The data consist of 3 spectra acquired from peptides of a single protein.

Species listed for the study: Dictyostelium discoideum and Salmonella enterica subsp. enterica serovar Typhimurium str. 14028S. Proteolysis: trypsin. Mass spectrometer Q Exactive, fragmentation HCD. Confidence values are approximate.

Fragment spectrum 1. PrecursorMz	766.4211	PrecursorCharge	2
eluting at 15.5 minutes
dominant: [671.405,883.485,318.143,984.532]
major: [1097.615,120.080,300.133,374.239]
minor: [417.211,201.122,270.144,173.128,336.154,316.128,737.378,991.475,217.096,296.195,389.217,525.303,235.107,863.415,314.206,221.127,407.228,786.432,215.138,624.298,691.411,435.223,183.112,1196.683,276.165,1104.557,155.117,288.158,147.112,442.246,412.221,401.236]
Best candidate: FSTVLTPDPTVNIK
Reliability: near certain, 99%
Matched peaks: 120.080 = F immonium | 147.112 = y1 | 173.128 = internal TV-CO | 183.112 = internal TV-H2O | 201.122 = internal TV | 215.138 = internal LT | 217.096 = b2-H2O | 235.107 = b2 | 296.195 = internal TVL-H2O | 314.206 = internal TVL | 318.143 = b3-H2O | 336.154 = b3 | 374.239 = y3 | 401.236 = internal STVL | 407.228 = a4 | 417.211 = b4-H2O | 435.223 = b4 | 442.246 = y8²⁺ | 525.303 = internal PTVNI | 624.298 = internal PDPTVN | 671.405 = y6 | 786.432 = y7 | 883.485 = y8 | 984.532 = y9 | 1097.615 = y10 | 1196.683 = y11

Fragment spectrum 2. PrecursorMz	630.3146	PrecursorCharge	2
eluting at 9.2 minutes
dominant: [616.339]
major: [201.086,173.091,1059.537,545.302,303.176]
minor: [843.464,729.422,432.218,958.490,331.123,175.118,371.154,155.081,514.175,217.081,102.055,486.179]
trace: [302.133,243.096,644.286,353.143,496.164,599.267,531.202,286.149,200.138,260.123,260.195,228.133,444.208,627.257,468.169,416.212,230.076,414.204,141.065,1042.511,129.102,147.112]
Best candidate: AETDNIALEQR
Reliability: near certain, 99%
Matched peaks: 102.055 = E immonium | 173.091 = a2 | 175.118 = y1 | 200.138 = internal NI-CO | 201.086 = b2 | 217.081 = internal TD | 228.133 = internal NI | 230.076 = internal DN | 286.149 = y2-NH3 | 302.133 = b3 | 303.176 = y2 | 331.123 = internal TDN | 414.204 = y3-H2O | 432.218 = y3 | 444.208 = internal TDNI | 514.175 = b5-NH3 | 531.202 = b5 | 545.302 = y4 | 616.339 = y5 | 627.257 = b6-NH3 | 644.286 = b6 | 729.422 = y6 | 843.464 = y7 | 958.490 = y8 | 1042.511 = y9-NH3 | 1059.537 = y9

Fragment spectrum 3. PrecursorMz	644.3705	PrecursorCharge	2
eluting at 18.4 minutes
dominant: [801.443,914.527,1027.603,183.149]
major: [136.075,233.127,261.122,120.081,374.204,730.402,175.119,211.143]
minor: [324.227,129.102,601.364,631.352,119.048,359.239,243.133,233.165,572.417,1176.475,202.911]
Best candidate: YPILAEIELAR
Reliability: near certain, 99%
Matched peaks: 136.075 = Y immonium | 175.119 = y1 | 183.149 = internal PI-CO | 211.143 = internal PI | 233.127 = a2 | 243.133 = internal EI | 261.122 = b2 | 324.227 = internal PIL | 359.239 = y3 | 374.204 = b3 | 601.364 = y5 | 730.402 = y6 | 801.443 = y7 | 914.527 = y8 | 1027.603 = y9

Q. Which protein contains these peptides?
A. Vacuolin-A (vacA, O15706, Dictyostelium discoideum).

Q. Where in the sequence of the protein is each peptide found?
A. FSTVLTPDPTVNIK (117-130), AETDNIALEQR (491-501), YPILAEIELAR (544-554).

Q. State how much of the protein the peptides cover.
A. 6% (36 of 598 residues).